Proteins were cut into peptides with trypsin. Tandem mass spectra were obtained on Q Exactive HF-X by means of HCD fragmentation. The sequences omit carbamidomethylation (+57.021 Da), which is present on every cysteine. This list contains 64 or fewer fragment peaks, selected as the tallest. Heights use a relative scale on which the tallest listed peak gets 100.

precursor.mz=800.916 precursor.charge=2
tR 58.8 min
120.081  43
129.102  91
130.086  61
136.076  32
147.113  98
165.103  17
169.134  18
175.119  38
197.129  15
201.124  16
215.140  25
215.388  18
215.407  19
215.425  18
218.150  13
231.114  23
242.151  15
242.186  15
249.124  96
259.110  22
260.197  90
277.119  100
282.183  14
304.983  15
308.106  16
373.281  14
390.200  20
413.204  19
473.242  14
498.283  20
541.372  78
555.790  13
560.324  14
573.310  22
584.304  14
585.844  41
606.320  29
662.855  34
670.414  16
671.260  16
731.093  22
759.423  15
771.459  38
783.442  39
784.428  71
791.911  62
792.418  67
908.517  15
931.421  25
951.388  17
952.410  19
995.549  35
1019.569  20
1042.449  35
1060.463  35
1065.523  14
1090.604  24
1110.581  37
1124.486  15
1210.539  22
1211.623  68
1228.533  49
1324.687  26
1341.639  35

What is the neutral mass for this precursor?
Using (m/z − 1.00728) × 2, the mass is 1599.817 Da.

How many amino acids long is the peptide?
The peptide has 14 residues.

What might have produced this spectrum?
EFITDSHTEPAILK - 0.99

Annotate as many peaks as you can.
120.081 imm. F, 129.102 y1-H2O, 130.086 y1-NH3, 147.113 y1, 197.129 int(IT-H2O), 215.140 int(IT), 242.186 y2-H2O, 249.124 a2, 259.110 b2-H2O, 260.197 y2, 277.119 b2, 282.183 int(PAI), 373.281 y3, 390.200 b3, 473.242 b4-H2O, 498.283 y9++, 541.372 y5, 555.790 y10++, 606.320 y11++, 662.855 y12++, 670.414 y6, 771.459 y7, 791.911 precursor-H2O++, 792.418 precursor-H2O++ isotope, 908.517 y8, 931.421 b8, 995.549 y9, 1042.449 b9-H2O, 1060.463 b9, 1110.581 y10, 1210.539 b11-H2O, 1211.623 y11, 1228.533 b11, 1324.687 y12, 1341.639 b12

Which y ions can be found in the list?
y1, y2, y3, y5, y6, y7, y8, y9, y10, y11 and y12.

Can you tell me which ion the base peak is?
At m/z 277.119 the ion is b2, which denotes the first 2 residues (EF), charge 1+.

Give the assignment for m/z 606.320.
What appears at m/z 606.320 is y11++, namely the last 11 residues (TDSHTEPAILK), charge 2+.